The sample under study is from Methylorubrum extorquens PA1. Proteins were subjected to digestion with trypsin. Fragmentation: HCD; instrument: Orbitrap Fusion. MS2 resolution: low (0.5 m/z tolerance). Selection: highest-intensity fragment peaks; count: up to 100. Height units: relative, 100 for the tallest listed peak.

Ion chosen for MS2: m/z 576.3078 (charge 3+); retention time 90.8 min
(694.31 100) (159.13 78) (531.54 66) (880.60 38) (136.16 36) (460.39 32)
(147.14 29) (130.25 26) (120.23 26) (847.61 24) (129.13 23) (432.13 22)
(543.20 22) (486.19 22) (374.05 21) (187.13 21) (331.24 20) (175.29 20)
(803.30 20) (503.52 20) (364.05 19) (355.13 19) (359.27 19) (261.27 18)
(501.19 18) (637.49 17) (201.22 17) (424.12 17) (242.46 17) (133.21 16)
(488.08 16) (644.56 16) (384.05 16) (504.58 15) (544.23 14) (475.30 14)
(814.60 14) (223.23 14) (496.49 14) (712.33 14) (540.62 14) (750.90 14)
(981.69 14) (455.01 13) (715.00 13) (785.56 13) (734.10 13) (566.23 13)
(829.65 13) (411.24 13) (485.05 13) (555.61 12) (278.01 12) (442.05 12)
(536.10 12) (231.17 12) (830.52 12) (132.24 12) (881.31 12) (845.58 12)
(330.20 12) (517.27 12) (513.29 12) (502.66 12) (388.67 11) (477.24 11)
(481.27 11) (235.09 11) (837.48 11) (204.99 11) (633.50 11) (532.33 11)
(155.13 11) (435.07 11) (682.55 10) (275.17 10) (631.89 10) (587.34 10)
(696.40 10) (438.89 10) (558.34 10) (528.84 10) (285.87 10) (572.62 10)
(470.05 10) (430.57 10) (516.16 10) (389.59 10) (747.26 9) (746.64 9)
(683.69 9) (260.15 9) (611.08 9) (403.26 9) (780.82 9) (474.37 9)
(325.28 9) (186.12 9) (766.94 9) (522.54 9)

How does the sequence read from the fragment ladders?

With m/z 576.3078 and charge 3+, the precursor has a neutral mass of 1725.902 Da.

The y ions, taken from the C-terminus, build up from water plus a proton (19.018):
y1 147.14: +128.12 = K/Q
y2 260.15: +113.01 = L/I
y3 331.24: +71.09 = A
y4 460.39: +129.15 = E
y5 531.54: +71.15 = A
y6 694.31: +162.77 = Y
y7 880.60: +186.29 = W
y8 981.69: +101.09 = T
End of the y ladder to MH+: 745.22 = a stretch of undetermined residues

The b ions, taken from the N-terminus, build up from a proton (1.007):
b ion 633.50: +632.49 = a stretch of undetermined residues
b ion 746.64: +113.14 = L/I
b ion 847.61: +100.97 = T

Together the steps give <gap 632.49>LTWYAEAL(K/Q), with each open stretch written as its mass. Mass does not tell L from I, so L stands for either.

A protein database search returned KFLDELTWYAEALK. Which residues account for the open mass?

632.49: KFLDE, 632.317 by calculation
Its calculated mass is 1725.898 Da, and the precursor gives 1725.902.

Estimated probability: 0.99
Annotated peaks: 120.23 -> imm. F, 136.16 -> imm. Y, 147.14 -> y1, 159.13 -> imm. W, 260.15 -> y2, 331.24 -> y3, 460.39 -> y4, 531.54 -> y5, 633.50 -> b5, 694.31 -> y6, 746.64 -> b6, 847.61 -> b7, 880.60 -> y7, 981.69 -> y8